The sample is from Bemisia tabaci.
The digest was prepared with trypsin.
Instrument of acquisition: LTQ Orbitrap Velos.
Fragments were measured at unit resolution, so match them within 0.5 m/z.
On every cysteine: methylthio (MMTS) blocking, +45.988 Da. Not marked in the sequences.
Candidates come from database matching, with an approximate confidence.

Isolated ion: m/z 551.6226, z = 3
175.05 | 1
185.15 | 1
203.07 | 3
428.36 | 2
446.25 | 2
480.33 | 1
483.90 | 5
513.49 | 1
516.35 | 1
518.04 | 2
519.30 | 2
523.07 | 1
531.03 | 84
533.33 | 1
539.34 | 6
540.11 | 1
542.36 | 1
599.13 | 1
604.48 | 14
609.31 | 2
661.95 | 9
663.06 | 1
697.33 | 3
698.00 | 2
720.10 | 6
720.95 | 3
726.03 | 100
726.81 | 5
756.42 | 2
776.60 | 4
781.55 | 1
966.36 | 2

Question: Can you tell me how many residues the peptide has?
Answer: Number of residues: 15.

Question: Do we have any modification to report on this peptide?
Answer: No, there is none to report.

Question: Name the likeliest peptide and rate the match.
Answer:
1) TTGADLKPLFEEFGK (confidence 99%)

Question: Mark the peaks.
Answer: 203.07: b2; 446.25: b5; 483.90: y8 2+; 518.04: y14 3+; 604.48: y10 2+; 661.95: y11 2+; 697.33: y12 2+; 726.03: y13 2+; 756.42: y6; 776.60: y14 2+

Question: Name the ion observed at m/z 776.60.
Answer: mz=776.60; ion=y14 2+; description=the last 14 residues (TGADLKPLFEEFGK), charge 2+

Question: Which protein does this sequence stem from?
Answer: RNA-binding protein lark (BEMITA_LOCUS11338, A0A9P0F5J6), residues 22 to 36.